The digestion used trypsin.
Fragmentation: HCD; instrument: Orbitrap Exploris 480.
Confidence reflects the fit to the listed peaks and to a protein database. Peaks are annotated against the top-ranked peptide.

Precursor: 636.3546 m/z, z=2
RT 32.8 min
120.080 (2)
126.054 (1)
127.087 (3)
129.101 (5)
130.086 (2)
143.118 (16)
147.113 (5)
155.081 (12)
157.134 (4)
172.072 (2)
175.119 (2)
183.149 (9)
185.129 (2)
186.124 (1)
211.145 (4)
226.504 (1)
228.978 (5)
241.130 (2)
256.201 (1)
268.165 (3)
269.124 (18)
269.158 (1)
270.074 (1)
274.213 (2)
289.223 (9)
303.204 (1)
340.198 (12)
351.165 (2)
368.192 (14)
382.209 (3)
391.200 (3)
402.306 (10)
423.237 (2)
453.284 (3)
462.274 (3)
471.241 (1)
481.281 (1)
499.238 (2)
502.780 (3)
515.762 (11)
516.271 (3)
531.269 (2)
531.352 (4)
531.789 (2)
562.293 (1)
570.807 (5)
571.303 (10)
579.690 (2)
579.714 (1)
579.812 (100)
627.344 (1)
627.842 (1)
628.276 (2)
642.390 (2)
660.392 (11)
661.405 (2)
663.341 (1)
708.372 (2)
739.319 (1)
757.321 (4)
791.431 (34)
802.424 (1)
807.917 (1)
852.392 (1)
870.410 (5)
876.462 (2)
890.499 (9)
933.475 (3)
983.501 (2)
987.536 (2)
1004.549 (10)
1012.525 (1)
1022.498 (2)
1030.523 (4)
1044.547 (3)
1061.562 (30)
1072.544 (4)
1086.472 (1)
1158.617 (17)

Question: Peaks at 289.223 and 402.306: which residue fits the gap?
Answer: The spacing of 113.083 matches leucine or isoleucine (L/I), whose residue mass is 113.084.

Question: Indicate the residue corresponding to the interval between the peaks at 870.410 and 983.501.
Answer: The residue mass of leucine or isoleucine (L/I) is 113.084, which matches the gap of 113.091.

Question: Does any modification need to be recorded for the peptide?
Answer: Yes, this peptide carries methylation on K10.

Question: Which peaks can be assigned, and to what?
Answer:
147.113: y1 +K
289.223: y2 +K[Methyl]
402.306: y3 +I
531.352: y4 +E
660.392: y5 +E
791.431: y6 +M
890.499: y7 +V
1004.549: y8 +N
502.780: y8^2
1061.562: y9 +G
1158.617: y10 +P
579.812: y10^2
211.145: b2 +IP
268.165: b3 +G
382.209: b4 +N
481.281: b5 +V
870.410: b8 +MEE
983.501: b9 +I
129.101: y1-18
130.086: y1-17
642.390: y5-18
987.536: y8-17
1044.547: y9-17
570.807: y10-18^2
571.303: y10-17^2
852.392: b8-18
183.149: a2
453.284: a5
627.344: precursor-18^2
627.842: precursor-17^2
127.087: internal PG-28
155.081: internal PG
172.072: internal GN
256.201: internal IK[Methyl]
269.124: internal PGN
368.192: internal PGNV
628.276: internal PGNVME

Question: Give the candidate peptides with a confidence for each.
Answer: IPGNVMEEIK[Methyl]K
Reliability: high
Other contenders: n/a